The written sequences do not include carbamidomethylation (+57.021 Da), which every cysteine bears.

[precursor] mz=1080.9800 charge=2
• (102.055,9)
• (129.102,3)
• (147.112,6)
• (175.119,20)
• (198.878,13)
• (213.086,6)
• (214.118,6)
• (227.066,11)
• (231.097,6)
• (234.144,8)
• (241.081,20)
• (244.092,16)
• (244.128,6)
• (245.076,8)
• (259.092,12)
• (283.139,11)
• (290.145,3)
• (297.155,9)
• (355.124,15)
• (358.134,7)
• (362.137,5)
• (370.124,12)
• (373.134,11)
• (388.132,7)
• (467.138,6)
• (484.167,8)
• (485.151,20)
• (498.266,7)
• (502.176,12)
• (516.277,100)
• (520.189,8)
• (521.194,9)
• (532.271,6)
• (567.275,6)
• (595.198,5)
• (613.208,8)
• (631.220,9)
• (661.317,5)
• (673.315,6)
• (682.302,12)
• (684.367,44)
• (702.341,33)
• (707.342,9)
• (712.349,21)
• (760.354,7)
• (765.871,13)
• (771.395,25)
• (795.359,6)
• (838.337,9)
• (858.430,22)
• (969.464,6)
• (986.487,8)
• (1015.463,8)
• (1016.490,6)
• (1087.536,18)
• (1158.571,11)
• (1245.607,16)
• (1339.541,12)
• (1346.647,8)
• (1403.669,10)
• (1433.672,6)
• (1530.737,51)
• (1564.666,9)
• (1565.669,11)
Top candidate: EEEDQPSTSATQSSPAPGQSK
Confidence: secure, 99%
Modified residues: none
Formula: C86H137N25O40
Theoretical neutral mass: 2159.9455 Da
Bonds covered: 15 of 20
Protein match: Histone acetyltransferase p300 (EP300, Q09472)
Interpreted peaks: {"a1": 102.055, "y1-H2O": 129.102, "y1": 147.112, "internal ED-H2O": 227.066, "a2": 231.097, "y2": 234.144, "b2-H2O": 241.081, "internal DQ": 244.092, "internal ED": 245.076, "b2": 259.092, "internal PGQ": 283.139, "internal EDQ-H2O": 355.124, "b3-H2O": 370.124, "internal EDQ": 373.134, "b3": 388.132, "b4-H2O": 485.151, "y5-H2O": 498.266, "internal EEDQ": 502.176, "y5": 516.277, "b5-H2O": 613.208, "b5": 631.220, "y7": 684.367, "y16²⁺": 765.871, "y8": 771.395, "y9": 858.430, "y10-NH3": 969.464, "y10": 986.487, "y11": 1087.536, "y12": 1158.571, "y13": 1245.607, "y14": 1346.647, "y15": 1433.672, "y16": 1530.737}

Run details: Sample source (organism): Homo sapiens. The study maps arginine methylation sites across the human proteome in HEK293 cells. Methyl-arginine peptides were enriched from lysates prepared with guanidine hydrochloride or RIPA buffer in two experiments, each fractionated into 14 fractions. SILAC experiments compared knockdown of PRMT1, PRMT4 or PRMT5, or treatment with an EPZ PRMT inhibitor, against control cells at proteome and methyl-peptide level. Recorded for this sample: strain: HEK293; material: cells; extract: total proteome; method: SILAC labelling; fraction: 05. Cleaved with trypsin. Fragmented by HCD.